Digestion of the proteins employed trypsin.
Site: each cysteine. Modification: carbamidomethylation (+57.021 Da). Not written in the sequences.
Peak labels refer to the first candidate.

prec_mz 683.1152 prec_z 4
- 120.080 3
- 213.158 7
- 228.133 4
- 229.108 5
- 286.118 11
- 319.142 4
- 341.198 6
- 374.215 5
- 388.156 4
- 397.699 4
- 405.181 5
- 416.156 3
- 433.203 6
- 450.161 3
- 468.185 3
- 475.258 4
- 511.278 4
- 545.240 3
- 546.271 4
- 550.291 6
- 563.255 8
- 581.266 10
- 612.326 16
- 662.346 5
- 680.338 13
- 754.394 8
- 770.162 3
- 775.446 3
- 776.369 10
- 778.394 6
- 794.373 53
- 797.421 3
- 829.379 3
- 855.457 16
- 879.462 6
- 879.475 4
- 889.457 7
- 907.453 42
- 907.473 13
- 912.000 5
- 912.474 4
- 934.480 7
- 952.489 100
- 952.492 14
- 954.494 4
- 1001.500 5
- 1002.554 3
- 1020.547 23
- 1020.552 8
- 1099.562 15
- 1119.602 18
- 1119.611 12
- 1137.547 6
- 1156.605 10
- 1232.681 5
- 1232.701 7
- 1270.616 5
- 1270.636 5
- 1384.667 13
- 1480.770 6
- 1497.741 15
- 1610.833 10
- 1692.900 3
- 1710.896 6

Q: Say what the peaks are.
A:
mz,ion
794.373,b8
1020.547,b10
1119.602,b22-NH3(2+)
855.457,y9
612.326,y6
1497.741,y15
1099.562,y11
952.492,y10
907.473,b9
1384.667,y14
680.338,b7
1119.611,b11
581.266,b6
776.369,b8-H2O
1610.833,y16
1156.605,y12
754.394,y8
563.255,b6-H2O
934.480,y10-H2O
889.457,b9-H2O
1232.701,b12
550.291,y11(2+)
912.000,y18(2+)
374.215,y4
1270.636,y13
475.258,y5
228.133,internal NI
319.142,internal NGF
397.699,b8(2+)
797.421,y16-NH3(2+)
120.080,imm(F)
468.185,b5
1002.554,b10-H2O
1692.900,y17-NH3

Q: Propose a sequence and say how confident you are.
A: EHGGSIVNIIVLLNNGFPTAAHTGAAR (confidence 99%)